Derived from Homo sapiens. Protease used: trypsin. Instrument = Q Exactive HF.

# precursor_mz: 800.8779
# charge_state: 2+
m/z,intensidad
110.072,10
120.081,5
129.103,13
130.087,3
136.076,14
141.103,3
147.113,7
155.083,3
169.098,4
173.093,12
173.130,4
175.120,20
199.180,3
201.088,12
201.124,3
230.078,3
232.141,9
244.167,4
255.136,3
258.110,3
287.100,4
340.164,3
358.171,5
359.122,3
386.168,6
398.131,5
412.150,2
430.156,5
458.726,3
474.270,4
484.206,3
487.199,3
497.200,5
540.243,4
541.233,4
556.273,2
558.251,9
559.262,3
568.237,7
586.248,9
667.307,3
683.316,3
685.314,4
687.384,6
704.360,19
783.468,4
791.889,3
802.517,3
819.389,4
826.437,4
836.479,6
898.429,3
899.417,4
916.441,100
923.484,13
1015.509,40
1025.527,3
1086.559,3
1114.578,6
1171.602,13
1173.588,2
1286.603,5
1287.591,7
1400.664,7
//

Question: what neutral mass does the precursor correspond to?
Using (m/z − 1.00728) × 2, the mass is 1599.741 Da.

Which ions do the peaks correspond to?
175.120 (y1 +R); 232.141 (y2 +G); 474.270 (y4 +LE); 704.360 (y6 +TE); 819.389 (y7 +D); 916.441 (y8 +P); 458.726 (y8 2+); 1015.509 (y9 +V); 1114.578 (y10 +V); 1171.602 (y11 +G); 1400.664 (y14 +GGD); 201.088 (b2 +AQ[+0.9840]); 258.110 (b3 +G); 430.156 (b5 +GD); 586.248 (b7 +GV); 685.314 (b8 +V); 898.429 (y8-H2O); 899.417 (y8-NH3); 412.150 (b5-H2O); 568.237 (b7-H2O); 667.307 (b8-H2O); 173.093 (a2); 558.251 (a7); 230.078 (int(GGD)); 287.100 (int(GGDG)); 359.122 (int(Q[+0.9840]GGD))

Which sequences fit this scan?
AQ[+0.9840]GGDGVVPDTELEGR
Assignment confidence: 98%
Could also be: -

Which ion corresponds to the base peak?
m/z 916.441 corresponds to y8, i.e. the last 8 residues (PDTELEGR), charge 1+.

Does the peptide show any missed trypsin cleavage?
There are none.